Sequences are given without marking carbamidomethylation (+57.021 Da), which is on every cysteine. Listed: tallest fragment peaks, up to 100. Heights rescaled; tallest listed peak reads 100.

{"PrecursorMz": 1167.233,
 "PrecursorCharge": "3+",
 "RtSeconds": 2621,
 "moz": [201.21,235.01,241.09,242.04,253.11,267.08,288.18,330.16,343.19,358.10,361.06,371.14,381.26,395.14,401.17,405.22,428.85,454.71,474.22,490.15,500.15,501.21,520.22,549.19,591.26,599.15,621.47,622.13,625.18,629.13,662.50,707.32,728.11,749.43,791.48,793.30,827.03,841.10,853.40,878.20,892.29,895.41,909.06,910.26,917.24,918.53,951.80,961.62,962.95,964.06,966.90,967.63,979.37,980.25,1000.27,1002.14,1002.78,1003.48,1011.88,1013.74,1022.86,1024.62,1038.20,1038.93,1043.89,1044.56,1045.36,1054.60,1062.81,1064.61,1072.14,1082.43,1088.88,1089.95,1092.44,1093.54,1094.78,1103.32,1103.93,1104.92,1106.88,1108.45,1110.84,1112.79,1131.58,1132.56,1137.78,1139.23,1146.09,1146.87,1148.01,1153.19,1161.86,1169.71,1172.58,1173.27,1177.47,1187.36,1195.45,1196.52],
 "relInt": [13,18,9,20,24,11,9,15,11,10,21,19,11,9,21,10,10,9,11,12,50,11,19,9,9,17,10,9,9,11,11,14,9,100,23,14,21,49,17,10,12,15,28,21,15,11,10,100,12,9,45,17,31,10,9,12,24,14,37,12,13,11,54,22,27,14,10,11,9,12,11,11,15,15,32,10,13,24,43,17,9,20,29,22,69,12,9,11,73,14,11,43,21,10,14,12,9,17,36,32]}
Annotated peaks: 242.04 (b3), 361.06 (y3), 371.14 (b4), 474.22 (y4), 490.15 (b9(2+)), 500.15 (b5), 501.21 (b5 isotope), 599.15 (b6), 707.32 (b13(2+)), 749.43 (y6), 791.48 (b15(2+)), 841.10 (b16(2+) or y23(3+)), 966.90 (b18(2+)), 979.37 (b9), 980.25 (b9 isotope), 1038.20 (b20(2+)), 1043.89 (y19(2+) or y28(3+)), 1092.44 (b10), 1093.54 (b10 isotope), 1103.93 (b21(2+)), 1108.45 (y9), 1153.19 (b22(2+)), 1195.45 (y10)
Match: VAAEEVENHLLAHPAVHDAAMVSM(+15.99)PDQFLGER [99%]
Formula: C151H235N43O49S2
Calculated monoisotopic mass: 3498.6660 Da
Intensity explained: 35%
Backbone bonds with an ion: 16 of 31
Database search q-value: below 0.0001
Source protein: 2,3-dihydroxybenzoate-AMP ligase (dhbE, P40871)
Location: 440-471

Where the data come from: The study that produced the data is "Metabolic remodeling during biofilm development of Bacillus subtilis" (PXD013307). The sample originates from Bacillus subtilis subsp. subtilis NCIB 3610 = ATCC 6051 = DSM 10. The digestion used trypsin. The data were collected using HCD fragmentation. Low-resolution MS/MS; allow 0.5 m/z on fragment masses.